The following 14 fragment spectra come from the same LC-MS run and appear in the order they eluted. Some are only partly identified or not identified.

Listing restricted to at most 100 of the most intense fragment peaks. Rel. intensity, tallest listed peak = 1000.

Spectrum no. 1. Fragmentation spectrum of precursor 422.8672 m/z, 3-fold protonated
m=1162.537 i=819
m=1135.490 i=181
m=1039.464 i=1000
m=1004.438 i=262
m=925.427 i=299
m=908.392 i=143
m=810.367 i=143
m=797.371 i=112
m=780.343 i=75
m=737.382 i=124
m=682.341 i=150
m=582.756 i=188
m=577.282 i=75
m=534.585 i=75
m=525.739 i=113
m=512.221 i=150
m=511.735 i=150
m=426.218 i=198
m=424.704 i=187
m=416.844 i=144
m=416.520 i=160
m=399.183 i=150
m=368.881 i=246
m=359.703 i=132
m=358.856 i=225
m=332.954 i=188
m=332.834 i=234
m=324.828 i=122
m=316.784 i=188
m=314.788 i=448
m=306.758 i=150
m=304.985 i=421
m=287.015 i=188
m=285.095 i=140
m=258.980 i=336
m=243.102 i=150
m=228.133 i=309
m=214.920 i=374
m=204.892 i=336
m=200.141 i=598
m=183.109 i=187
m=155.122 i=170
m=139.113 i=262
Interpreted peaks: y3 +H(cam)GR = 426.22 | y5 +QQ = 682.34 | y6 +D = 797.37 | y6++ = 399.18 | y7 +Q = 925.43 | y8 +N = 1039.46 | b2 +NL = 228.13 | y6-NH3 = 780.34 | y7-NH3 = 908.39 | a2 = 200.14
Candidate sequences:
#1 NLNQDQQH(cam)GR, 70%
#2 something else, 30%

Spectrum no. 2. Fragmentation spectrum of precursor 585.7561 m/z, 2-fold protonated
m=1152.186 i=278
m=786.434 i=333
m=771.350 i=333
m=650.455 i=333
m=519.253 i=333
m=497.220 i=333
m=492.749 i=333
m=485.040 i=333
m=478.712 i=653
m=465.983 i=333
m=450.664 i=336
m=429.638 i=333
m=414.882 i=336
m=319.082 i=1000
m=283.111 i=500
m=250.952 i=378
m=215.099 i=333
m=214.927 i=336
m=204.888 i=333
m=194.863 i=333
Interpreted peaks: y4 = 519.25 | y6 +DH = 771.35 | y8++ +AN = 478.71 | b2 +VD = 215.10
Candidate sequences:
#1 VDANDHDQTR, 65%
#2 something else, 35%

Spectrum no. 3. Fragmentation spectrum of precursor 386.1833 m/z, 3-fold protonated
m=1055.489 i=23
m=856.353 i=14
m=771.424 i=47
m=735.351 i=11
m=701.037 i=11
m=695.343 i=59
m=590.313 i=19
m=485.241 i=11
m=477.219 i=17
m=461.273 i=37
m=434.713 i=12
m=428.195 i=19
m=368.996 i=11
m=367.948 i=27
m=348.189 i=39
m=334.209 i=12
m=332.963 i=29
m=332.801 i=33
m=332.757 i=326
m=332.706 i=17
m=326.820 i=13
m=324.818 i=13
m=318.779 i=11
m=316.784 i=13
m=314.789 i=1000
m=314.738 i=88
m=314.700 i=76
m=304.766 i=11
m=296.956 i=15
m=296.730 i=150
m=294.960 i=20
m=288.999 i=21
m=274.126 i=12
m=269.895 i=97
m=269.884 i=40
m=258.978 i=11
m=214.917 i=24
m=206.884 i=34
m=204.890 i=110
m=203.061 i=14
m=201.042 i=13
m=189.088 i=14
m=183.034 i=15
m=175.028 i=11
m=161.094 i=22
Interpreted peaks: y6 = 695.34 | y7++ +C(cam) = 428.20 | y9 +SL = 1055.49 | b2 +TS = 189.09 | a2 = 161.09
Candidate sequences:
#1 TSLC(cam)PAHQDK, 60%
#2 something else, 40%

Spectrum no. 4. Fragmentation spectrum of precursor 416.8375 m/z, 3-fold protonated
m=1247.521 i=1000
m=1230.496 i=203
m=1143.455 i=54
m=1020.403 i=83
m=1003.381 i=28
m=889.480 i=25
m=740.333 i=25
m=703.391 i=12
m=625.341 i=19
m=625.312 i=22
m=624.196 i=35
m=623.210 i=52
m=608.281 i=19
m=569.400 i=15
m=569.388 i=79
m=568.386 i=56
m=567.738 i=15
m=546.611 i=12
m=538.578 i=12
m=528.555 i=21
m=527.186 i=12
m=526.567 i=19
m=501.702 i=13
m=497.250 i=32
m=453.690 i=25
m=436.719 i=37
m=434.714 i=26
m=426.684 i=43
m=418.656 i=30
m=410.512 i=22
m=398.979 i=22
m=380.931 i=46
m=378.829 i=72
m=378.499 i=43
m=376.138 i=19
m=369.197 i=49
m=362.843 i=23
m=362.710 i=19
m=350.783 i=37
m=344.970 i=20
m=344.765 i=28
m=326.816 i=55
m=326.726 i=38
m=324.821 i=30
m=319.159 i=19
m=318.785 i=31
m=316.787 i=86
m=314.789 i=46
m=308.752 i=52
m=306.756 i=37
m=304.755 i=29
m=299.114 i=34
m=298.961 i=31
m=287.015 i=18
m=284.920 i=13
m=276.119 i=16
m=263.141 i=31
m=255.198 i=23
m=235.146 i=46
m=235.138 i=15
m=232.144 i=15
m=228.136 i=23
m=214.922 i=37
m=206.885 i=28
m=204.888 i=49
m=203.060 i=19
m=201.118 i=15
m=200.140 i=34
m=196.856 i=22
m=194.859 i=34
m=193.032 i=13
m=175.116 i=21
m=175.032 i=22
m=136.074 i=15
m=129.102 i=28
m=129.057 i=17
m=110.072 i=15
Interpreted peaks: y1 +R = 175.12 | y2 +G = 232.14 | y3 +H = 369.20 | y9++ = 567.74 | y9+++ = 378.83 | b2 +NL = 228.14 | b5 +NQD(ca) = 623.21 | y5-H2O = 608.28 | y8-H2O = 1003.38 | a2 = 200.14 | imm(H) = 110.07
Candidate sequences:
#1 NLNQDQEHGR + a calcium ion in place of two protons (+37.947 Da) (site open), 40%
#2 something else, 60%

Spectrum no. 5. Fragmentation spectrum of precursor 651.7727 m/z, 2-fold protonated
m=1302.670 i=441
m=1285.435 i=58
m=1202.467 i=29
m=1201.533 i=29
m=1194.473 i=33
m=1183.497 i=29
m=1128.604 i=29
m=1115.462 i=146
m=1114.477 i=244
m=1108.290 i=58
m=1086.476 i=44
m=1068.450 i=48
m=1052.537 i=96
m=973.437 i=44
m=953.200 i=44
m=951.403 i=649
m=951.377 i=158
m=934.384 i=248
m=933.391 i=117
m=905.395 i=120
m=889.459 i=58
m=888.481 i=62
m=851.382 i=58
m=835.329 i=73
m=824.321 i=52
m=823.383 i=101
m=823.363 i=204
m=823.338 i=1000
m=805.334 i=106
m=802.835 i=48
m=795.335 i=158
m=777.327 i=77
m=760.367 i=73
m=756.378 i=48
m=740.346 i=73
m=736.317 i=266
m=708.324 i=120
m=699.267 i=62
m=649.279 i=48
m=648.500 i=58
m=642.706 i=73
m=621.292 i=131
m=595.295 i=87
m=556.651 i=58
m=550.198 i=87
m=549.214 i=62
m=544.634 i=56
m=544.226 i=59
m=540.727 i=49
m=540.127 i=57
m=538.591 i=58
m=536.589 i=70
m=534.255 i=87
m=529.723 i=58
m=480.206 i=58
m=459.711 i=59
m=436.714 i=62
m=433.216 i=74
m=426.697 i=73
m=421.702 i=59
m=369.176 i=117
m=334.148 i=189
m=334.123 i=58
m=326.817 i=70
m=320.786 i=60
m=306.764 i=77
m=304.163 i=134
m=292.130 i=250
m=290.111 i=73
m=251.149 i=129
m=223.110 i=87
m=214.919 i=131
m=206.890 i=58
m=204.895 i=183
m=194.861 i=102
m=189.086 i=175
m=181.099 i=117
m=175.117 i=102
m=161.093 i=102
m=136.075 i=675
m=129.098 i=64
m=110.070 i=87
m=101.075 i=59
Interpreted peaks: y1 +R = 175.12 | y2 +E = 304.16 | y4 +TE = 534.26 | y5 +S = 621.29 | y6 +S(fo) = 736.32 | y7 +S = 823.34 | y8 +Q = 951.40 | y9 +Y = 1114.48 | b2 +TS = 189.09 | b4 +YQ = 480.21 | y7-H2O = 805.33 | y8-H2O = 933.39 | y8-NH3 = 934.38 | y9-NH3++ = 549.21 | y10-H2O = 1183.50 | a2 = 161.09 | internal-YQ = 292.13 | imm(Y) = 136.08
Candidate sequences:
#1 TSYQSS(fo)STEER, 35%
#2 TSYQSSS(fo)TEER, 30%
#3 TSYQS(fo)SSTEER, 20%
Positional isomers that this scan does not fully resolve.

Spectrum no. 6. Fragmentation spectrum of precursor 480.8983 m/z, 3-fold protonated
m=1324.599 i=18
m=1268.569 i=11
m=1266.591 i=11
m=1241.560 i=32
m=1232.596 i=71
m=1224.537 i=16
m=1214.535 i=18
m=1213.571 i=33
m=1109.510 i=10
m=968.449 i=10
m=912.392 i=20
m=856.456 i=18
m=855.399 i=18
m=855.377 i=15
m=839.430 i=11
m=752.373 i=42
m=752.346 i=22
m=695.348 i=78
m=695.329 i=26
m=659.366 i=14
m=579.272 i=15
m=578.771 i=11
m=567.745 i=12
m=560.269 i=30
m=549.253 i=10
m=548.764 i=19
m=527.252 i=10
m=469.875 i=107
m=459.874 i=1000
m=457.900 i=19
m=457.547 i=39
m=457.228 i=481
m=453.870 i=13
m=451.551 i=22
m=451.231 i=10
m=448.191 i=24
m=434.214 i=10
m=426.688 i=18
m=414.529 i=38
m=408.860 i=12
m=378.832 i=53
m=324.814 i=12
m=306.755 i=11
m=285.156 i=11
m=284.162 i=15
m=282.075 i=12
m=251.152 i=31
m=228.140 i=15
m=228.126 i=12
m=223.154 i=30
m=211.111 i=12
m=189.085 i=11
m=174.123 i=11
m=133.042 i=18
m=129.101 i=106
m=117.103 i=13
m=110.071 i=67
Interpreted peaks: y4 = 527.25 | y6 +PA = 695.35 | y7 +C(cam) = 855.38 | y8 +L = 968.45 | y10++ +TS = 578.77 | b2 +(cam)-VQ = 285.16 | y11-H2O = 1266.59 | a1 = 129.10 | imm(H) = 110.07 | imm(C(cam)) = 133.04 | y10++ iso1 = 579.27
Candidate sequences:
#1 (cam)-VQTSLC(cam)PAHQDK, 35%
#2 something else, 65%

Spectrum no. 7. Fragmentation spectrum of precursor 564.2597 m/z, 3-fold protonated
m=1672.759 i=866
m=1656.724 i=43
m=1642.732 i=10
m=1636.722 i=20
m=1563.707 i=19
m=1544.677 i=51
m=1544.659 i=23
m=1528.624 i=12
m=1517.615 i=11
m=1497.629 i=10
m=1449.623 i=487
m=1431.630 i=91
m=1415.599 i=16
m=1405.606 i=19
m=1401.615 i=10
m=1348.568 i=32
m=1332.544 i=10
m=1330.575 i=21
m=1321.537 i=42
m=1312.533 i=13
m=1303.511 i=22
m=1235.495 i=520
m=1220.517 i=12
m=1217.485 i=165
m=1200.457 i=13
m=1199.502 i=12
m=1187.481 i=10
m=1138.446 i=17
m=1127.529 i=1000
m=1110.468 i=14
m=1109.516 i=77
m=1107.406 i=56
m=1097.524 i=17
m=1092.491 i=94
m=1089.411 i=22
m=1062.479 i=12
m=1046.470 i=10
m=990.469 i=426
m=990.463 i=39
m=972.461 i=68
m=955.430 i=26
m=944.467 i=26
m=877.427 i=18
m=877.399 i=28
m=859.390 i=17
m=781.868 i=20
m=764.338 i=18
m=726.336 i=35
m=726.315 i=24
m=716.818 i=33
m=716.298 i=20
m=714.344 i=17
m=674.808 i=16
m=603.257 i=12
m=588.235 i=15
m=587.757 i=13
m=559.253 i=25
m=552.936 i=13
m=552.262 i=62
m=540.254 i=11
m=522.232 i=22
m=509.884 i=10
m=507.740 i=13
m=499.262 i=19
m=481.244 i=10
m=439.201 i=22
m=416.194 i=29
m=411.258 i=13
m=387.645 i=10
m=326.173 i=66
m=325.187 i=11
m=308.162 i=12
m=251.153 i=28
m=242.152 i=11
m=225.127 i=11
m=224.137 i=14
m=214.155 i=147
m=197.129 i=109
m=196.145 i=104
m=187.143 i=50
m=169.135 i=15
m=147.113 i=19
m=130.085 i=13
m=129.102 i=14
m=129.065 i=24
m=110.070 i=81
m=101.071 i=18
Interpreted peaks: y1 +K = 147.11 | y4 +HSQ = 499.26 | y9 = 1138.45 | y10 +P = 1235.50 | y11 +I = 1348.57 | y11++ = 674.81 | y12 +T = 1449.62 | y13++ +I = 781.87 | b2 +QI = 242.15 | b13 = 1544.68 | y1-H2O = 129.10 | y1-NH3 = 130.09 | y4-H2O = 481.24 | y10-H2O = 1217.49 | y11-H2O = 1330.58 | y12-H2O = 1431.63 | y12-NH3++ = 716.82 | b2-H2O = 224.14 | b2-NH3 = 225.13 | b3-H2O = 325.19 | b3-NH3 = 326.17 | b9-NH3 = 1046.47 | b11-NH3 = 1312.53 | b13-NH3++ = 764.34 | a1 = 101.07 | a2 = 214.16 | imm(H) = 110.07
Candidate sequences:
#1 QITIPSQEQEHSQK with a potassium ion in place of a proton (+37.956 Da); the site is not settled, 90%

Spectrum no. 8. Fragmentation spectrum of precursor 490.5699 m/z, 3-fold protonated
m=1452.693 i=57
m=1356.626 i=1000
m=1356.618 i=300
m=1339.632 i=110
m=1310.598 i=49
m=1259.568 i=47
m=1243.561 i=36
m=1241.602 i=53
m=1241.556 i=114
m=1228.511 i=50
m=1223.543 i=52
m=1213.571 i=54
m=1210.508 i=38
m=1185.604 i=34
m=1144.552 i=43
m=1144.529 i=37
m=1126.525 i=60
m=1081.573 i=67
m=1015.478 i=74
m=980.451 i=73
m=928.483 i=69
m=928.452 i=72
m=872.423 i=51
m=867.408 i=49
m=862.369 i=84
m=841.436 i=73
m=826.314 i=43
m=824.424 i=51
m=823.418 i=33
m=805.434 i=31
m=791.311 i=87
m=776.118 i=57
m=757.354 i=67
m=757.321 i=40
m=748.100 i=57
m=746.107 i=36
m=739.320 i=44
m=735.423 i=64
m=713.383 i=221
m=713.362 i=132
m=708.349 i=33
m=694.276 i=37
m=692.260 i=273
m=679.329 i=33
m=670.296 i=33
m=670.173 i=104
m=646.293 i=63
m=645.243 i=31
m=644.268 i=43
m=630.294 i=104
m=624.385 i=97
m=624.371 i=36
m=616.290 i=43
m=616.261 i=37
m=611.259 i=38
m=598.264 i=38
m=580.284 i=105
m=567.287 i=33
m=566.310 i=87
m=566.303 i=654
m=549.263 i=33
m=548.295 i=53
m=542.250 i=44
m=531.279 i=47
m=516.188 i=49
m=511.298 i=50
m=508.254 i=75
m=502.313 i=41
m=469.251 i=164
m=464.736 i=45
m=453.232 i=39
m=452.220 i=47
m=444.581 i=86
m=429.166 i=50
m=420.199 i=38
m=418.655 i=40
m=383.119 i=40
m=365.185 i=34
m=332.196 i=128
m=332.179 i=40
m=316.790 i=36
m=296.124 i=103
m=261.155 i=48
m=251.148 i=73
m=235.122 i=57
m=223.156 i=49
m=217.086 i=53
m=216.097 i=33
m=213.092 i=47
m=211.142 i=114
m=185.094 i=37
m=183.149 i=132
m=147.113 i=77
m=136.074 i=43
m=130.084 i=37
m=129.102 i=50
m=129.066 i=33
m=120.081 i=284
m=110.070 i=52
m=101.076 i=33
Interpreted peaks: y1 +K = 147.11 | y3 +GQ = 332.20 | y4 +H = 469.25 | y5 +P = 566.30 | y6 +F = 713.38 | y7 +Q = 841.44 | y8 +S = 928.45 | y8++ = 464.74 | y9 +S = 1015.48 | y9++ = 508.25 | y10 +E = 1144.53 | y11 +S(fo) = 1259.57 | y11++ = 630.29 | y12 +P = 1356.62 | b2 +LP = 211.14 | b5 +S(fo)ES = 542.25 | b7 +SQ = 757.32 | b11++ = 598.26 | y1-H2O = 129.10 | y1-NH3 = 130.08 | y4-NH3 = 452.22 | y10-H2O = 1126.53 | y11-H2O = 1241.56 | y12-NH3++ = 670.30 | b6-H2O = 611.26 | b7-H2O = 739.32 | a2 = 183.15 | internal-PHGQ = 420.20 | imm(H) = 110.07 | imm(F) = 120.08
Candidate sequences:
#1 LPS(fo)ESSQFPHGQK, 85%
#2 something else, 15%

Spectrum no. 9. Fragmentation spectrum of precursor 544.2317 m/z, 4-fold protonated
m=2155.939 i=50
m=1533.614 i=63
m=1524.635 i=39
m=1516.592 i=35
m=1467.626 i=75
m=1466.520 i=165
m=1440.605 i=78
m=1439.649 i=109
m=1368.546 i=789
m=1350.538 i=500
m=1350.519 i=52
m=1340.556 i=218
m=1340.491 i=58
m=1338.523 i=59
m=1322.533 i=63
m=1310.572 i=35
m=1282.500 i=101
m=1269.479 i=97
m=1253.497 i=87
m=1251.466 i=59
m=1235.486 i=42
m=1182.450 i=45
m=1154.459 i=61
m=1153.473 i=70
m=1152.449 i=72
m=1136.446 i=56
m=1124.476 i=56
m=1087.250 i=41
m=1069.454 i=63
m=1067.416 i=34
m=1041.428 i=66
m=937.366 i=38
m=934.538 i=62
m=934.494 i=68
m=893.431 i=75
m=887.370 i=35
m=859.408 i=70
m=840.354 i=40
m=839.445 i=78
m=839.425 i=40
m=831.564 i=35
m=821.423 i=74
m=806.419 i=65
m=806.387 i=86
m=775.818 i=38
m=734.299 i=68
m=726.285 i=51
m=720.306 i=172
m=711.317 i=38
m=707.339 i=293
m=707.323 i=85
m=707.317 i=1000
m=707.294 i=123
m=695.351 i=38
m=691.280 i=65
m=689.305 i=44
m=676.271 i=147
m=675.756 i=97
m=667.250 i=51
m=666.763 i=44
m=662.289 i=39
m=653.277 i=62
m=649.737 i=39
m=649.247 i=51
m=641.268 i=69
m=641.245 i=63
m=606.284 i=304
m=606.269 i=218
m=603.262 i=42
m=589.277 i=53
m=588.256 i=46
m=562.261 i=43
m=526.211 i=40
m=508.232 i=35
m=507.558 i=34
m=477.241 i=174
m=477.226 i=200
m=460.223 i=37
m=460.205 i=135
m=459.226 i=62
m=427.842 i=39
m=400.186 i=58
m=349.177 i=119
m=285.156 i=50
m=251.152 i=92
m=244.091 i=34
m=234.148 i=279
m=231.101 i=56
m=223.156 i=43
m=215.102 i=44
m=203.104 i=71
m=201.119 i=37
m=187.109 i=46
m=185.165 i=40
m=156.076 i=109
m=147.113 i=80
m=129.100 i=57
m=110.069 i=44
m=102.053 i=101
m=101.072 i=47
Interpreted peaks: no ion series assigned
Candidate sequences: unassigned

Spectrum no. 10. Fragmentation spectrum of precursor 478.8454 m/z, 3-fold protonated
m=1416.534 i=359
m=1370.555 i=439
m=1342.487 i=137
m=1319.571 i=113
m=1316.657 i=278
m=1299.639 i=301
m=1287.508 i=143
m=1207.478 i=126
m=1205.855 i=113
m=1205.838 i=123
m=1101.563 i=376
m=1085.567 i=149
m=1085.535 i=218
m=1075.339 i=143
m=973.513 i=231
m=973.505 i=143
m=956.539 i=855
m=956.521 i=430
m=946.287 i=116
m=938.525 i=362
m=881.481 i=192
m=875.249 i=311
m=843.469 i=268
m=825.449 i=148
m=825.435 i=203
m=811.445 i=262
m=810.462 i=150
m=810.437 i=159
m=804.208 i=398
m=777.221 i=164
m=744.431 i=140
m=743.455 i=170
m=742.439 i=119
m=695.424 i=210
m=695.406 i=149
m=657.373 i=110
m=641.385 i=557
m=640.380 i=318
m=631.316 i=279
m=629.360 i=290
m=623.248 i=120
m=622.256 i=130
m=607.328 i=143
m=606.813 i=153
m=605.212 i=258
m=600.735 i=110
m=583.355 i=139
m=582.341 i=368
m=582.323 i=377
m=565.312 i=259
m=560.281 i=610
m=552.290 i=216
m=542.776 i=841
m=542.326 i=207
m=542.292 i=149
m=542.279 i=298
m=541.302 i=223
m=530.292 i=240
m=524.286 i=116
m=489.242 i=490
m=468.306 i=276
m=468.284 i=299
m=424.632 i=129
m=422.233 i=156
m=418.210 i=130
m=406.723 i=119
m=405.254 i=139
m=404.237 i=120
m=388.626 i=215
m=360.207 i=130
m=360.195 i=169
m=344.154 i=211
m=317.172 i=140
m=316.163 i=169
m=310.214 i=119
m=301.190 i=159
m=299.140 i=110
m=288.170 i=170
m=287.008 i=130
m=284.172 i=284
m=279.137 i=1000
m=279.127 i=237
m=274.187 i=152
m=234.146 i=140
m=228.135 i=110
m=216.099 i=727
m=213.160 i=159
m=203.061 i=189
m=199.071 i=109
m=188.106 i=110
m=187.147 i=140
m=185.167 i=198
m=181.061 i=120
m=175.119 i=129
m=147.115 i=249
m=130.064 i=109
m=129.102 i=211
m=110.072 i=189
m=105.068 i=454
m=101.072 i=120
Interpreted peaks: y1 +R = 175.12 | y3 +NA = 360.20 | y4 +E = 489.24 | y5 +A = 560.28 | y6 +A = 631.32 | y6++ = 316.16 | y10++ = 600.74 | y11 +S = 1287.51 | b6 = 804.21 | b7 +A = 875.25 | b8 +A = 946.29 | b9 +E = 1075.34 | y5-H2O = 542.28
Candidate sequences:
#1 M(ox)SWSEEAAENAR + a calcium ion in place of two protons (+37.947 Da) (site open), 40%
#2 something else, 60%

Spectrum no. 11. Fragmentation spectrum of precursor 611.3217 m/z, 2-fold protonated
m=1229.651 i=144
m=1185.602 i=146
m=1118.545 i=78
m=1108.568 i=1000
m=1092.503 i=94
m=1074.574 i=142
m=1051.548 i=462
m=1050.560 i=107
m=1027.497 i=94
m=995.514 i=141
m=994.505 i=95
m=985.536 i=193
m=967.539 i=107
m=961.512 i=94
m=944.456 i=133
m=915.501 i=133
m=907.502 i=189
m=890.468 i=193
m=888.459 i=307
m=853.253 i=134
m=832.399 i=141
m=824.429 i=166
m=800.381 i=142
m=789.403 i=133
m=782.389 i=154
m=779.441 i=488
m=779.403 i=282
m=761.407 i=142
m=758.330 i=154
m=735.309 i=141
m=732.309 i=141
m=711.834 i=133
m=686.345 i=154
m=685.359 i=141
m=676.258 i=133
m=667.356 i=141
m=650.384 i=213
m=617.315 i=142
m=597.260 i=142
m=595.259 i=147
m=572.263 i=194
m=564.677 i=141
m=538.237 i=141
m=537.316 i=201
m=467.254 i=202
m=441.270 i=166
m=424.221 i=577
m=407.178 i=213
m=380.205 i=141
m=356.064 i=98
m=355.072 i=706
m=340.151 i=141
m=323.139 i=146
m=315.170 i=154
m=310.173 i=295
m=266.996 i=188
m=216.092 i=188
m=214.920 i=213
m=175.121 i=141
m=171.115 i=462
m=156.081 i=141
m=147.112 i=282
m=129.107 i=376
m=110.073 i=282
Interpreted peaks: y1 +K = 147.11 | y2 +Y = 310.17 | y3 +N = 424.22 | y4 +L = 537.32 | y5 +L = 650.38 | y6 +E = 779.44 | y7 +Q = 907.50 | y8 +S = 994.51 | y9 +G = 1051.55 | y10 +G = 1108.57 | b2 +LG = 171.12 | b4 +GS = 315.17 | b6 +QE = 572.26 | b7 +L = 685.36 | y6-H2O = 761.41 | y7-NH3 = 890.47 | b7-H2O = 667.36
Candidate sequences:
#1 LGGSQELLNYK, 99%

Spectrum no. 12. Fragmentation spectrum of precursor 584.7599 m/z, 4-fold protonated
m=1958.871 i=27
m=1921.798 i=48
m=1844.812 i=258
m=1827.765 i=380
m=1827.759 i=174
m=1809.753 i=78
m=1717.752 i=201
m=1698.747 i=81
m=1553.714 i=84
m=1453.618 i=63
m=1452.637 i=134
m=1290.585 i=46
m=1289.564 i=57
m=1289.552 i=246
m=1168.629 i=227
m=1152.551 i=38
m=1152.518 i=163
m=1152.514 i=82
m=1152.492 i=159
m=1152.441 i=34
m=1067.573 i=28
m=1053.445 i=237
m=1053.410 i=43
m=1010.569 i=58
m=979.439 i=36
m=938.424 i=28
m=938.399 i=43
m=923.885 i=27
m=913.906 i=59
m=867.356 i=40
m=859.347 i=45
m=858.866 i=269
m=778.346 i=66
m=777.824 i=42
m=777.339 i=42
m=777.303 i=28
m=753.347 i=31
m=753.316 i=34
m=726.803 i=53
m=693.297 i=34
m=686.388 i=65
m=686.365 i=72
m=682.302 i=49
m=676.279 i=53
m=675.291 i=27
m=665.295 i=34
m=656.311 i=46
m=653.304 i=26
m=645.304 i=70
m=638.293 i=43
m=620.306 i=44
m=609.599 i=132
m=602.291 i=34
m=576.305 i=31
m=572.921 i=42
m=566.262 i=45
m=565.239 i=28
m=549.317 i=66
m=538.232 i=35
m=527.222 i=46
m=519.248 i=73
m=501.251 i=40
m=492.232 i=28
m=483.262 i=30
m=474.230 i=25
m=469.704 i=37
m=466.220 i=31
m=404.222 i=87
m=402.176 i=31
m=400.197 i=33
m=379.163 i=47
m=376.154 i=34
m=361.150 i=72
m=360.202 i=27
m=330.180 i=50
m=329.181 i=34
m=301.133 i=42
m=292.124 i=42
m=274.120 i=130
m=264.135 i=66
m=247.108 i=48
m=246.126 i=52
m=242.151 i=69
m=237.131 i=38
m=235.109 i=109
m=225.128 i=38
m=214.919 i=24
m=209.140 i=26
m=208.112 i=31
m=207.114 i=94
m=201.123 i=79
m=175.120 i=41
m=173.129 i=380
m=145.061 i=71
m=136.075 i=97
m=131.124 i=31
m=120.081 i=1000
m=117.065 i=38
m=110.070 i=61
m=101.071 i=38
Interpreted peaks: no ion series assigned
Candidate sequences: none found

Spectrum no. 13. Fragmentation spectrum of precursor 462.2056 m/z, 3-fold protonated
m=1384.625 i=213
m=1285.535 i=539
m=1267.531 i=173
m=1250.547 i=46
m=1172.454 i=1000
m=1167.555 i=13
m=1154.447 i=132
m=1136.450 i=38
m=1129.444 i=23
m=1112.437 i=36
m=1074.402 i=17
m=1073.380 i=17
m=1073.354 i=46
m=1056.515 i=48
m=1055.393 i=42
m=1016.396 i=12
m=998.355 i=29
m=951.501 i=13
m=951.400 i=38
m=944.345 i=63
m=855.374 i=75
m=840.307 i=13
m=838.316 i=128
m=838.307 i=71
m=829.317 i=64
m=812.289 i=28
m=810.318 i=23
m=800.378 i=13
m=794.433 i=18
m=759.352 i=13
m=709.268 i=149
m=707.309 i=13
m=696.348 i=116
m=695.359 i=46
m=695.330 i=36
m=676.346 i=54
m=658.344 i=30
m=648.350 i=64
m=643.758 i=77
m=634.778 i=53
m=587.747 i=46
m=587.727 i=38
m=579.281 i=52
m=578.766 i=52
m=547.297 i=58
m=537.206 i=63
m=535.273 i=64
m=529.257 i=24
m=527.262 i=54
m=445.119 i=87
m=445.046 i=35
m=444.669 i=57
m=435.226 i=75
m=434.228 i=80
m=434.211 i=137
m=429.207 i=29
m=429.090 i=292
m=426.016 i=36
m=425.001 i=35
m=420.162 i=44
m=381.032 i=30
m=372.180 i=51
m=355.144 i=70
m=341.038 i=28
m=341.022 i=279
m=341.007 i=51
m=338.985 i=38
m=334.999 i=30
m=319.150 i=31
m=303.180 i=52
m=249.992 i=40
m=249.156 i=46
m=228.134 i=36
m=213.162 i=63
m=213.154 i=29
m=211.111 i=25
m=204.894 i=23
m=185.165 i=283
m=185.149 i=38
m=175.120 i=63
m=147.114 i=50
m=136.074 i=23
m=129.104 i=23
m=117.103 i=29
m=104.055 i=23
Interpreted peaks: y1 +R = 175.12 | y2 +Q = 303.18 | y3 +M = 434.21 | y4 +I = 547.30 | y5 +E = 676.35 | y6 +D(ca) = 829.32 | y7 +D = 944.35 | y8 +E = 1073.38 | y8++ = 537.21 | y9 +V = 1172.45 | y10 +L = 1285.54 | b2 +VL = 213.16 | b6 = 709.27 | b7 +E = 838.32 | b8 +I = 951.40 | y5-H2O = 658.34 | y6-NH3 = 812.29 | y8-H2O = 1055.39 | y9-H2O = 1154.45 | y10-H2O = 1267.53 | a2 = 185.17 | a7 = 810.32 | imm(M) = 104.06
Candidate sequences:
#1 VLVEDDEIMQR, carrying a calcium ion in place of two protons (+37.947 Da) at an undetermined site, 90%

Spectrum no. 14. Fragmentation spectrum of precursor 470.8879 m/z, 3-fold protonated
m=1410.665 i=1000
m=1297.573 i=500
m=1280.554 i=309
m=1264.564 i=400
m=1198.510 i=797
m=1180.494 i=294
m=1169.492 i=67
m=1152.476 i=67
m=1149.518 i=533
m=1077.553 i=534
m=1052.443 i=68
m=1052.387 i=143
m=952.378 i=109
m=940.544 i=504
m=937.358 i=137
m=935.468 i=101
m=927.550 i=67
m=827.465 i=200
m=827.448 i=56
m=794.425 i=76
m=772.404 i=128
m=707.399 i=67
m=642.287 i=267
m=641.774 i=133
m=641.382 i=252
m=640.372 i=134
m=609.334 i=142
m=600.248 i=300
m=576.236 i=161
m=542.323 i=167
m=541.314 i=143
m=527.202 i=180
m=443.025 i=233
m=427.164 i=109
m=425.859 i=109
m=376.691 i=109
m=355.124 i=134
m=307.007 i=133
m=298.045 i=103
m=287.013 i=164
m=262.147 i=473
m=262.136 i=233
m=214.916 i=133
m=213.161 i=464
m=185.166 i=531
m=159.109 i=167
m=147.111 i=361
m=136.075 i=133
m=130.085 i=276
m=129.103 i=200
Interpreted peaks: no ion series assigned
Candidate sequences: none found

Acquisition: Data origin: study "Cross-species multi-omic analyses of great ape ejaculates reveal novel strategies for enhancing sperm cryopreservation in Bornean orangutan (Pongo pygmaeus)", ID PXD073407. The study covers Pan troglodytes and Pongo pygmaeus. Sample conditions: material: seminal plasma. The digestion used trypsin. Spectrometer: Orbitrap Fusion.